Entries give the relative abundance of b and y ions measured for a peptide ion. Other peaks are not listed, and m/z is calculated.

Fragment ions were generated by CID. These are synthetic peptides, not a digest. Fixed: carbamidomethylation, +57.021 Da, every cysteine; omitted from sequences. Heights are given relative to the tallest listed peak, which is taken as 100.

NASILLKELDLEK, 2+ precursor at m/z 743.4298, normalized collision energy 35
	[273.119,2.93] b3
	[276.155,4.95] y2
	[373.700,1.11] y6^2
	[386.203,4.32] b4
	[389.239,51.32] y3
	[435.258,1.22] b8^2
	[437.748,2.41] y7^2
	[494.290,5.80] y8^2
	[499.287,16.19] b5
	[504.266,27.27] y4
	[549.314,2.72] b10^2
	[550.832,18.93] y9^2
	[605.856,3.26] b11^2
	[607.374,38.70] y10^2
	[612.372,16.22] b6
	[617.350,23.95] y5
	[650.890,82.37] y11^2
	[670.377,3.80] b12^2
	[686.408,23.03] y12^2
	[746.393,2.72] y6
	[869.509,19.59] b8
	[874.488,80.27] y7
	[982.593,25.07] b9
	[987.572,89.26] y8
	[1097.620,71.63] b10
	[1100.656,100.00] y9
	[1210.704,15.41] b11
	[1213.740,19.67] y10
	[1300.772,21.97] y11
	[1339.747,28.44] b12

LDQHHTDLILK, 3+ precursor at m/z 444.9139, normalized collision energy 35
	[147.113,13.07] y1
	[187.144,14.66] y3^2
	[229.118,22.30] b2
	[260.197,11.49] y2
	[301.200,2.66] y5^2
	[357.177,17.99] b3
	[366.675,7.48] b6^2
	[373.281,15.50] y3
	[420.253,24.35] y7^2
	[424.188,21.40] b7^2
	[480.730,20.86] b8^2
	[486.365,18.07] y4
	[488.782,26.83] y8^2
	[494.236,4.53] b4
	[537.272,50.59] b9^2
	[552.812,69.48] y9^2
	[593.814,36.13] b10^2
	[601.392,42.16] y5
	[610.325,100.00] y10^2
	[631.295,9.53] b5
	[702.440,9.66] y6
	[732.342,1.33] b6
	[839.499,6.48] y7
	[847.369,1.22] b7
	[960.453,4.43] b8
	[976.557,0.19] y8
	[1073.537,4.75] b9

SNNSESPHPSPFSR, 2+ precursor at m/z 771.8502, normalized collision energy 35
	[262.151,0.94] y2
	[316.125,1.35] b3
	[403.157,1.54] b4
	[409.219,0.85] y3
	[414.212,3.54] y7^2
	[427.175,0.55] b8^2
	[462.738,1.89] y8^2
	[475.702,0.05] b9^2
	[506.254,22.45] y9^2
	[506.272,22.45] y4
	[519.218,0.12] b10^2
	[532.200,1.51] b5
	[570.775,0.95] y10^2
	[593.304,8.13] y5
	[614.291,6.73] y11^2
	[619.232,1.74] b6
	[641.278,2.36] b12^2
	[671.313,13.29] y12^2
	[684.794,0.54] b13^2
	[690.357,100.00] y6
	[716.285,2.24] b7
	[728.334,4.35] y13^2
	[827.416,10.86] y7
	[853.344,42.92] b8
	[924.469,48.41] y8
	[950.396,2.85] b9
	[1011.501,28.52] y9
	[1037.428,11.66] b10
	[1134.481,0.23] b11
	[1140.543,4.95] y10
	[1227.575,3.38] y11
	[1281.549,2.40] b12
	[1341.618,1.03] y12
	[1368.582,2.51] b13

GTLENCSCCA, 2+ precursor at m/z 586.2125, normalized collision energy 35
	[250.086,15.87] y2
	[272.160,3.01] b3
	[401.203,52.54] b4
	[410.116,18.82] y3
	[497.148,61.08] y4
	[515.246,23.89] b5
	[657.179,39.65] y5
	[675.277,37.16] b6
	[762.309,17.50] b7
	[771.222,100.00] y6
	[900.264,9.33] y7
	[922.339,22.47] b8
	[1013.349,0.11] y8
	[1082.370,2.62] b9